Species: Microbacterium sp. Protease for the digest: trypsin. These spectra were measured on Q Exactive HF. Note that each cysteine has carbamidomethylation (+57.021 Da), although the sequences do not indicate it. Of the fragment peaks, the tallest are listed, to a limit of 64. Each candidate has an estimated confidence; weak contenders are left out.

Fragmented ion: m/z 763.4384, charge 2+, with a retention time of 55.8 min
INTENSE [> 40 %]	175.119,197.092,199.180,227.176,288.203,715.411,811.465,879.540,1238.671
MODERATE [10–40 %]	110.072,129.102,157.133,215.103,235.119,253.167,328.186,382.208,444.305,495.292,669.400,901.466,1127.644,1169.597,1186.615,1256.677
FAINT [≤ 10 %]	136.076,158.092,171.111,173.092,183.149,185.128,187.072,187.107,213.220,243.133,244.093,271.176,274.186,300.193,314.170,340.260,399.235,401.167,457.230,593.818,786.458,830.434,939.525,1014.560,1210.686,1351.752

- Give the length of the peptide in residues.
  14 residues in total.

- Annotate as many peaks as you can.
  175.119: y1 +R, 288.203: y2 +I, 715.411: y7, 830.434: y8 +D, 901.466: y9 +A, 1014.560: y10 +I, 1127.644: y11 +L, 1256.677: y12 +E, 399.235: b3 +IRE, 811.465: b7, 939.525: b9 +GA, 1238.671: b12 +LGE, 1351.752: b13 +I, 158.092: y1-NH3, 271.176: y2-NH3, 253.167: b2-NH3, 382.208: b3-NH3, 495.292: b4-NH3, 157.133: internal IA-CO, 171.111: internal LG, 185.128: internal IA, 187.072: internal AD, 199.180: internal LI-CO, 227.176: internal LI, 243.133: internal EL, 244.093: internal ADG

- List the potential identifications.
  IRELIADGALGEIR (99%)

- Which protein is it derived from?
  Gfo/Idh/MocA family oxidoreductase (NMQ05_12830, A0ACD4B366, Microbacterium maritypicum), residues 133 to 146; number of other genes with the same peptide: 2.

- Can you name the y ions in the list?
  y1, y2, y7, y8, y9, y10, y11 and y12.

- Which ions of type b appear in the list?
  b3, b7, b9, b12 and b13.